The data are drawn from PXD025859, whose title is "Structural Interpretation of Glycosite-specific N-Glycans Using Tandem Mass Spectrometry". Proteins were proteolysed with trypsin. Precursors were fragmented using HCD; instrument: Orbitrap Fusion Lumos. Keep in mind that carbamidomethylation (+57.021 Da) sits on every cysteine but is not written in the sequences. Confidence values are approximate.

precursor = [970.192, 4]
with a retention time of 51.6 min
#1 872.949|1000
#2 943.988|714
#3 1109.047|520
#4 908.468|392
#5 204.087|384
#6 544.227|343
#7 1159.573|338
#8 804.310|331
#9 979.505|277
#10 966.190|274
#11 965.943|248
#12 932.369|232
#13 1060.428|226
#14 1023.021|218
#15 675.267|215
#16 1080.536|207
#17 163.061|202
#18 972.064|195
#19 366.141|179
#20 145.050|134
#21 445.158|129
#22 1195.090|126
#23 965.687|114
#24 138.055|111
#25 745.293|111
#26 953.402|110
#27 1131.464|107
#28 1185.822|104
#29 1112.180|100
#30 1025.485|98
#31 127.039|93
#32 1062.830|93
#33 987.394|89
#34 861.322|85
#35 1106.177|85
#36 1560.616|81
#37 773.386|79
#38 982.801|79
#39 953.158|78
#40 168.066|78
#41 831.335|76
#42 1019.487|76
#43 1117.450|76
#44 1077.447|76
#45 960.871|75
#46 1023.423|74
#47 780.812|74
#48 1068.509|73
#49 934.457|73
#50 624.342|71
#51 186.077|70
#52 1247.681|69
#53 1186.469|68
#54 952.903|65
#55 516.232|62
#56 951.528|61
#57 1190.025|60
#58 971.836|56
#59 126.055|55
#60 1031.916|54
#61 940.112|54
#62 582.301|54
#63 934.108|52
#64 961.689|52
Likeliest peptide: AEDEVMEGAQGGEDAATGDSAAAPAAEEPQAPAENAPKPK
Assignment confidence: good, 90%
Calculated mass: 3876.7232 Da | Backbone bonds with an ion: 18 of 39 | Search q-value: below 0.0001 | Organism: Mus musculus | Neutral mass: 3876.739 Da
Matched peaks:
#1 872.949|1000 = y17++
#2 943.988|714 = y19++
#3 1109.047|520 = y23++
#4 908.468|392 = y18++
#5 204.087|384 = ?
#6 544.227|343 = b5+
#7 1159.573|338 = y24++
#8 804.310|331 = b7+
#9 979.505|277 = y20++
#10 966.190|274 = p-NH3++++ 13C
#11 965.943|248 = p-NH3++++
#12 932.369|232 = b9+
#13 1060.428|226 = b10+
#14 1023.021|218 = y21++
#15 675.267|215 = b6+
#16 1080.536|207 = y22++
#17 163.061|202 = ?
#18 972.064|195 = ?
#19 366.141|179 = ?
#20 145.050|134 = ?
#21 445.158|129 = b4+
#22 1195.090|126 = y25++
#23 965.687|114 = p-H2O++++
#24 138.055|111 = ?
#25 745.293|111 = ?
#26 953.402|110 = ?
#27 1131.464|107 = ?
#28 1185.822|104 = ?
#29 1112.180|100 = y35+++
#30 1025.485|98 = y33+++
#31 127.039|93 = ?
#32 1062.830|93 = ?
#33 987.394|89 = ?
#34 861.322|85 = ?
#35 1106.177|85 = ?
#36 1560.616|81 = b16+
#37 773.386|79 = y24+++
#38 982.801|79 = y31+++
#39 953.158|78 = ?
#40 168.066|78 = ?
#41 831.335|76 = ?
#42 1019.487|76 = ?
#43 1117.450|76 = b11+
#44 1077.447|76 = ?
#45 960.871|75 = ?
#46 1023.423|74 = ?
#47 780.812|74 = ?
#48 1068.509|73 = ?
#49 934.457|73 = ?
#50 624.342|71 = y12++
#51 186.077|70 = ?
#52 1247.681|69 = y12+
#53 1186.469|68 = ?
#54 952.903|65 = ?
#55 516.232|62 = a5+
#56 951.528|61 = y9+
#57 1190.025|60 = ?
#58 971.836|56 = ?
#59 126.055|55 = ?
#60 1031.916|54 = ?
#61 940.112|54 = y30+++
#62 582.301|54 = y17+++
#63 934.108|52 = ?
#64 961.689|52 = ?